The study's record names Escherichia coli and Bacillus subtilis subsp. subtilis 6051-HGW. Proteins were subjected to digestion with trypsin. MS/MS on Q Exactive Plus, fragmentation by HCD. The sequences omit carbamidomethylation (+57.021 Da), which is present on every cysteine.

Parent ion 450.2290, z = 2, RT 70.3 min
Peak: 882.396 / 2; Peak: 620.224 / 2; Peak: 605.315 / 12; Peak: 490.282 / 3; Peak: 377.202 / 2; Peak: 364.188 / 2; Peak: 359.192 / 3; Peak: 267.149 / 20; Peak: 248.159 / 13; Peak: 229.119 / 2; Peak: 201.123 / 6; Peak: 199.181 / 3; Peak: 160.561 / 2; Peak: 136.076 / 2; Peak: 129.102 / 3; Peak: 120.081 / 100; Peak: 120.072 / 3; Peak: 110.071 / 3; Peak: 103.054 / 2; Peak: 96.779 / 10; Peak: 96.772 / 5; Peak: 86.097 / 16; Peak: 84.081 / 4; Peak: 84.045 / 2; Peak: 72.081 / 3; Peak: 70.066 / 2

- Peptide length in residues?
  Number of residues: 7.

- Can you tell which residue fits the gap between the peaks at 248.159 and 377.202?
  A gap of 129.043 fits glutamate (E), residue mass 129.043.

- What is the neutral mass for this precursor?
  The value is 898.443 Da, the product of (m/z − 1.00728) and 2.

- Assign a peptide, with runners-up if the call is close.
  FFDIETK [0.99]

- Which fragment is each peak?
  F immonium at 120.081 | a2 at 267.149 | L/I immonium at 86.097 | y2 at 248.159 | y5 at 605.315 | DI-CO internal at 201.123 | K-NH3 immonium at 84.081 | y3-H2O at 359.192 | y1-H2O at 129.102 | y4 at 490.282 | y3 at 377.202 | DI internal at 229.119 | E-H2O immonium at 84.045

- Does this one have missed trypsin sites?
  No.

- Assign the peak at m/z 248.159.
  m/z 248.159 is identified as y2, representing the last 2 residues (TK), charge 1+.